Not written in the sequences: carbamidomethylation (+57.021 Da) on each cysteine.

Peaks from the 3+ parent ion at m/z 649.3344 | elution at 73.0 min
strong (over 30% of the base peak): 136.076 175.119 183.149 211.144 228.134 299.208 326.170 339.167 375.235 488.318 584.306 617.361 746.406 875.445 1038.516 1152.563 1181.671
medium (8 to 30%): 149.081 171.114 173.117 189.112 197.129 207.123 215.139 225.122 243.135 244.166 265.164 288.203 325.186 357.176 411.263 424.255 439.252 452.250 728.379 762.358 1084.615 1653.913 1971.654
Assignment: ELNLNPLNYEEELSLR
P(correct): 0.99
Modified residues: none
Formula: C85H136N22O30
Monoisotopic mass: 1944.9793 Da
Precursor mass error: +1.1 ppm
Matched intensity: 69%
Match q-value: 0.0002
Neutral mass: 1944.981 Da
Order not fixed by the main ion series: E1-L2, L4-N5, P6-L7
What each peak is: 136.076 is imm Y, 175.119 is y1, 183.149 is internal-PL-CO, 211.144 is internal-PL, 215.139 is a2, 225.122 is b2-H2O, 228.134 is internal-LN, 243.135 is b2, 288.203 is y2, 325.186 is internal-LNP, 339.167 is b3-H2O, 357.176 is b3, 375.235 is y3, 452.250 is b4-H2O, 488.318 is y4, 584.306 is b5, 617.361 is y5, 746.406 is y6, 875.445 is y7, 1038.516 is y8, 1152.563 is y9

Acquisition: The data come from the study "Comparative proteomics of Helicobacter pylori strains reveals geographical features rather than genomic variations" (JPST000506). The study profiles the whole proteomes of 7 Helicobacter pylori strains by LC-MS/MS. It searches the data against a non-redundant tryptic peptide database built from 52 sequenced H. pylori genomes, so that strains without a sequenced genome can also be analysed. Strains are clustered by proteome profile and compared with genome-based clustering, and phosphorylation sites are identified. The sample: organism: Helicobacter pylori. The proteins underwent trypsin digestion.